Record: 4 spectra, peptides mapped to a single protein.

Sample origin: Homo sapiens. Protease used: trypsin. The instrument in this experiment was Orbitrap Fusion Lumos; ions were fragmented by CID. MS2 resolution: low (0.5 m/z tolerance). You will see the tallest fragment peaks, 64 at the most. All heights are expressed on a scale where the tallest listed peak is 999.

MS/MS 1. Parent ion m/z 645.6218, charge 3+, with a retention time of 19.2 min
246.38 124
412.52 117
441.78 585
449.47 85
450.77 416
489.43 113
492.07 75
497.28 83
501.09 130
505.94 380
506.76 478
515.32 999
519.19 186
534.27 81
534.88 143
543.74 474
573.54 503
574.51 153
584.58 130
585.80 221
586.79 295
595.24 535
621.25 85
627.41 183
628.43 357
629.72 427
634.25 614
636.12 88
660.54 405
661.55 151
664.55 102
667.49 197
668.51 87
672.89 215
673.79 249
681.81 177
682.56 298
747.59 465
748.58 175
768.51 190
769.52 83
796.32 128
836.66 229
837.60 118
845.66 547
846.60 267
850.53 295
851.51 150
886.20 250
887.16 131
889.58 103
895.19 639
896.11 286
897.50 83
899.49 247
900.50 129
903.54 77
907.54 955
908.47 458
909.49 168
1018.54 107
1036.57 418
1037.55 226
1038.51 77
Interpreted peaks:
- 246.38: y2
- 505.94: b9-H2O(2+)
- 519.19: y10(2+)
- 573.54: y5
- 574.51: y5+i
- 584.58: y11(2+)
- 585.80: b11-H2O(2+)
- 660.54: y6
- 661.55: y6+i
- 667.49: b6
- 668.51: b6+i
- 672.89: b13-H2O(2+)
- 681.81: b13(2+)
- 747.59: y7
- 748.58: y7+i
- 768.51: b7
- 769.52: b7+i
- 836.66: b16-H2O(2+)
- 845.66: b16(2+)
- 850.53: y8
- 851.51: y8+i
- 889.58: y9-H2O
- 895.19: b17(2+)
- 899.49: b8
- 900.50: b8+i
- 907.54: y9
- 908.47: y9+i
- 1036.57: y10
- 1037.55: y10+i
Candidates, best first:
#1 AMHQAQTMEGCSSPMVVK - 0.99

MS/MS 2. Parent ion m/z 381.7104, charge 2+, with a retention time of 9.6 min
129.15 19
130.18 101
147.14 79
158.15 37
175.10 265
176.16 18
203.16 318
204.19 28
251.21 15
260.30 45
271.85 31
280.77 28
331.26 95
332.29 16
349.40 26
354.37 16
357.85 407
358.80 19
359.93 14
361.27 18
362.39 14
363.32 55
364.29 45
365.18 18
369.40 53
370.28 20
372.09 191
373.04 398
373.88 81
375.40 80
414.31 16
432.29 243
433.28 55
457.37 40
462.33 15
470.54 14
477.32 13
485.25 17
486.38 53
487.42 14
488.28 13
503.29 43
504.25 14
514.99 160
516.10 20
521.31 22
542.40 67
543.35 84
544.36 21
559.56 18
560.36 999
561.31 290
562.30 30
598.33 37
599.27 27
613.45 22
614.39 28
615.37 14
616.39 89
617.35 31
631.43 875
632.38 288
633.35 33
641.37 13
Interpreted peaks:
- 130.18: y1-NH3
- 147.14: y1
- 175.10: a2
- 203.16: b2
- 260.30: y2
- 280.77: y5(2+)
- 331.26: y3 or b3
- 373.04: precursor-H2O(2+)
- 432.29: y4 or b4
- 503.29: b5
- 504.25: b5+i
- 542.40: y5-H2O
- 543.35: y5-NH3
- 544.36: y5-NH3+i
- 560.36: y5
- 561.31: y5+i
- 598.33: b6-H2O
- 613.45: y6-H2O
- 614.39: y6-NH3
- 615.37: y6-NH3+i
- 616.39: b6
- 617.35: b6+i
- 631.43: y6
- 632.38: y6+i
Candidates, best first:
#1 MAQTAIK - 0.99

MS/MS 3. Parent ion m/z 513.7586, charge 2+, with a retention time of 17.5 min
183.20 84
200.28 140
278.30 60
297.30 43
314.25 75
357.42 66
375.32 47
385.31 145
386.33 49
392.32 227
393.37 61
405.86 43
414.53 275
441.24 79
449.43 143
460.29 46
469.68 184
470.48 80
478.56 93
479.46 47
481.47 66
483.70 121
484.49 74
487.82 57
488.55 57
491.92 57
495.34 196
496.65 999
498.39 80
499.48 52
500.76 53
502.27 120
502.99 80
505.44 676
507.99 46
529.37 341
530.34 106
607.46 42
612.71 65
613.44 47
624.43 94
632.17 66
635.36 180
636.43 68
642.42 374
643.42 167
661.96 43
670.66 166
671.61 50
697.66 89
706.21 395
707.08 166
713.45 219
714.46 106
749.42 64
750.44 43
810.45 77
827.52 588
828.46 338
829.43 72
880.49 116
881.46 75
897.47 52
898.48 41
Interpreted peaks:
- 183.20: b2-NH3
- 200.28: b2
- 278.30: y2
- 297.30: b3-NH3
- 314.25: b3
- 385.31: b4
- 386.33: b4+i
- 392.32: y3
- 393.37: y3+i
- 414.53: y7(2+)
- 478.56: y8(2+)
- 498.39: b5
- 529.37: y4
- 530.34: y4+i
- 607.46: a6
- 624.43: y5-H2O
- 635.36: b6
- 636.43: b6+i
- 642.42: y5
- 643.42: y5+i
- 713.45: y6
- 714.46: y6+i
- 749.42: b7
- 810.45: y7-NH3
- 827.52: y7
- 828.46: y7+i
- 880.49: b8
- 881.46: b8+i
Candidates, best first:
#1 AQNALHNMK - 0.99

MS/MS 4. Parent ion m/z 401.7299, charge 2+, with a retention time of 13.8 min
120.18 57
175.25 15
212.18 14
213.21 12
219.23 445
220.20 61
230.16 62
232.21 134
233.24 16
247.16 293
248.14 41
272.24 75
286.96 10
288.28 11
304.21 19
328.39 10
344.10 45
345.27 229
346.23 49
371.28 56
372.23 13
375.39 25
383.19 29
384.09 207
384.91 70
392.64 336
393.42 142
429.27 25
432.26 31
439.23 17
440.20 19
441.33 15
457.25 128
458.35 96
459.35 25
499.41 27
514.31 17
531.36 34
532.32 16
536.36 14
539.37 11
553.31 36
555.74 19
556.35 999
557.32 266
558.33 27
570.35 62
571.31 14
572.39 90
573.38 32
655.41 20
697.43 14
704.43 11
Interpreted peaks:
- 219.23: a2
- 230.16: b2-NH3
- 247.16: b2
- 272.24: y2
- 371.28: y3
- 372.23: y3+i
- 392.64: precursor-H2O(2+)
- 432.26: b4
- 499.41: y4
- 531.36: b5
- 556.35: y5
- 557.32: y5+i
Candidates, best first:
#1 FVGQVPR - 0.99

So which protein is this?
CUGBP Elav-like family member 1 (CELF1, Q92879).

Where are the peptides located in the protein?
FVGQVPR (19-25), AQNALHNMK (75-83), MAQTAIK (160-166), AMHQAQTMEGCSSPMVVK (167-184).

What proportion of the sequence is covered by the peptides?
8%, that is 41 of 486 residues.